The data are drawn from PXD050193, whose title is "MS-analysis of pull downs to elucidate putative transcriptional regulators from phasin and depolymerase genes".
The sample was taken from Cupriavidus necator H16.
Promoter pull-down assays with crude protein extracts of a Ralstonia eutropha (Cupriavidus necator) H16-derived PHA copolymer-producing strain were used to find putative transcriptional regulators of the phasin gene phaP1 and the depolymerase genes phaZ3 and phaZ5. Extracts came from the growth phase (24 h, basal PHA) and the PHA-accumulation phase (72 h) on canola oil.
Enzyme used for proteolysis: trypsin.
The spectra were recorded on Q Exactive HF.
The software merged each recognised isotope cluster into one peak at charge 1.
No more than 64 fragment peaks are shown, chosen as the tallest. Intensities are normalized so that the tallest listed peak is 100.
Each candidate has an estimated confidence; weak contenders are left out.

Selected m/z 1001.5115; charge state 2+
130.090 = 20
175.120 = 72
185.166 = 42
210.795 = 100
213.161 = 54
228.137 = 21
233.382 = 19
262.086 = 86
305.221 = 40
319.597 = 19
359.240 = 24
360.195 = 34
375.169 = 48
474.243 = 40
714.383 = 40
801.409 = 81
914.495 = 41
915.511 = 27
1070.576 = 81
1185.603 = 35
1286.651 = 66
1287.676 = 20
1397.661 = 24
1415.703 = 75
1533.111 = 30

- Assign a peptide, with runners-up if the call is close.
  LVM[Oxidation]NIETDGVISPEEAIR
Est. probability: 99%
Also possible: none in contention

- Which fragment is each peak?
  y1 175.12, y3 359.24, y6 714.38, y7 801.41, y8 914.50, y10 1070.58, y11 1185.60, y12 1286.65, y13 1415.70, b2 213.16, b3 360.20, b4 474.24, a2 185.17, int. M[Oxidation]N 262.09, int. M[Oxidation]NI 375.17

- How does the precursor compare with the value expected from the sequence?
  The calculated m/z comes out at 1001.5117, for an error of -0.2 ppm.

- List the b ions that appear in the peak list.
  b2, b3 and b4.

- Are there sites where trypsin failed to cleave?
  The peptide contains none.

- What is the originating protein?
  DNA-directed RNA polymerase subunit alpha (rpoA, Q0K645), residues 197 to 214.